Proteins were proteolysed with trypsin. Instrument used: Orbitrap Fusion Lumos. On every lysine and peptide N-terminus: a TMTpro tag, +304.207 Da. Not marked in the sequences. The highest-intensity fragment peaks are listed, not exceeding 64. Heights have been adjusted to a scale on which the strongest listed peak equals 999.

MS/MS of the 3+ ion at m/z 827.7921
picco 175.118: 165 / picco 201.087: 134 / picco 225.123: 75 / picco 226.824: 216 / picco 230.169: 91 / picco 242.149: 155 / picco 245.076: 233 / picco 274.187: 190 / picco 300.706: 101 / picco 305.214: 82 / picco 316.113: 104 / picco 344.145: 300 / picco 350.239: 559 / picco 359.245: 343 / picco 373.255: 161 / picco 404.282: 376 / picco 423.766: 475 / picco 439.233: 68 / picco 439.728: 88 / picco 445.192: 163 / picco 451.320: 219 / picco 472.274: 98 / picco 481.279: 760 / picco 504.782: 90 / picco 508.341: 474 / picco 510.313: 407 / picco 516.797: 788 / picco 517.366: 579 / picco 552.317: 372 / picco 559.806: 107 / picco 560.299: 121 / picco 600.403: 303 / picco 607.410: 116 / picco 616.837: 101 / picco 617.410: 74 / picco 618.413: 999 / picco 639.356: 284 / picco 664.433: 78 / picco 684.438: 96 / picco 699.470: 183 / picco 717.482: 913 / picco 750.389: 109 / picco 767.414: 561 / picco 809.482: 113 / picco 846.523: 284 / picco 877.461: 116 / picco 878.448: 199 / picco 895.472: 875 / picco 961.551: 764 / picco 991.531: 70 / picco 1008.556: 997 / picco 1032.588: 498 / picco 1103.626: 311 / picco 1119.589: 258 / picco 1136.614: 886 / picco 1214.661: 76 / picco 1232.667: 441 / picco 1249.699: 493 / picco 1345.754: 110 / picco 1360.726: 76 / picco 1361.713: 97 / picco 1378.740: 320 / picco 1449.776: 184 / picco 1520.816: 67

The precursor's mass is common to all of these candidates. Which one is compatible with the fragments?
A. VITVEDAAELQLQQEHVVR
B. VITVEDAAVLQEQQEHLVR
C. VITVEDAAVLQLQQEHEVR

A fits best.

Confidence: almost certain, 99%
Peak labels: b3 at 618.413 | y8 at 1008.556 | b4 at 717.482 | y9 at 1136.614 | y7 at 895.472 | b6 at 961.551 | b2 at 517.366 | y6 at 767.414 | b7 at 1032.588 | y10 at 1249.699 | b9 at 1232.667 | y4 at 510.313 | b1 at 404.282 | y11 at 1378.740 | b8 at 1103.626 | b3-H2O at 600.403 | internal VED at 344.145 | y5 at 639.356 | b5 at 846.523 | y9-NH3 at 1119.589 | internal ED at 245.076 | y7-NH3 at 878.448 | y2 at 274.187 | y12 at 1449.776 | b4-H2O at 699.470 | y1 at 175.118 | internal TVED at 445.192 | y3 at 373.255 | internal LQ at 242.149 | internal AE at 201.087 | y9-NH3²⁺ at 560.299 | y7-H2O at 877.461 | b10 at 1345.754 | y6-NH3 at 750.389 | y9-H2O²⁺ at 559.806 | internal EDA at 316.113 | y10-NH3²⁺ at 616.837 | y11-NH3 at 1361.713 | y8²⁺ at 504.782 | y7-NH3²⁺ at 439.728 | tag ion at 305.214 | y11-H2O at 1360.726 | b9-H2O at 1214.661 | y8-NH3 at 991.531 | y7-H2O²⁺ at 439.233 | y13 at 1520.816